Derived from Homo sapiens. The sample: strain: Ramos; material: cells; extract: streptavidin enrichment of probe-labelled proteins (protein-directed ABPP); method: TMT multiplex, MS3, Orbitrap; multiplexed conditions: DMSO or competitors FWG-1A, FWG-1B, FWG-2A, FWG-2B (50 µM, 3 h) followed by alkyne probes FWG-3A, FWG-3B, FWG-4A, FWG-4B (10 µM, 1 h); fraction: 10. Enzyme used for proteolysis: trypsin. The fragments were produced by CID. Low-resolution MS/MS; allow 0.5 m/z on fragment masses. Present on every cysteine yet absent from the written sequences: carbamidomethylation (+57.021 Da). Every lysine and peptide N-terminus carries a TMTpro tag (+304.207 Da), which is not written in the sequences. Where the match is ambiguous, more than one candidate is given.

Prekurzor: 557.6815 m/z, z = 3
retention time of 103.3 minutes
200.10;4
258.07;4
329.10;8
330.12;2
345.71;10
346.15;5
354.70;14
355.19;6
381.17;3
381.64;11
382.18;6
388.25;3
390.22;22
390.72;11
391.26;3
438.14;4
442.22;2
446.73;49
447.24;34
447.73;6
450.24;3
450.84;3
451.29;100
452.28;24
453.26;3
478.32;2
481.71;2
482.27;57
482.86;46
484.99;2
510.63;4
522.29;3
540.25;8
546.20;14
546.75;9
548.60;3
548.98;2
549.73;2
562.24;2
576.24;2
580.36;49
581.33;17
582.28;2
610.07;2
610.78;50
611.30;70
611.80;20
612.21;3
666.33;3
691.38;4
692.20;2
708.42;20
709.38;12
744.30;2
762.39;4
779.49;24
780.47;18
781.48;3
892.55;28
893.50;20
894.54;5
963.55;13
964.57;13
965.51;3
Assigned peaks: 354.70: y3(2+); 390.72: y4(2+) or b4(2+); 446.73: y5(2+) or b5(2+); 451.29: y1; 452.28: y1+i; 482.27: b6(2+); 546.20: b7(2+); 580.36: y2; 581.33: y2+i; 611.30: b8(2+); 666.33: b3; 691.38: y3-NH3; 692.20: y3-NH3+i; 708.42: y3; 709.38: y3+i; 762.39: y4-NH3; 779.49: y4 or b4; 892.55: y5 or b5; 963.55: b6
Plausible peptides:
1. ITFLIAQEK	high
Mods: only the fixed ones
Molecular formula: C66[13C]14H133N13[15N]4O20
Error: -2.2 ppm
Explained intensity: 58%
Cleavages seen: 4 of 8
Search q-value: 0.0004
Protein: Acetyl-CoA carboxylase 2 (ACACB, O00763)
Location: 1461-1469
Species: Homo sapiens
Measured neutral mass: 1670.023 Da
Stretches of unproven order: I1-F3, L4-A6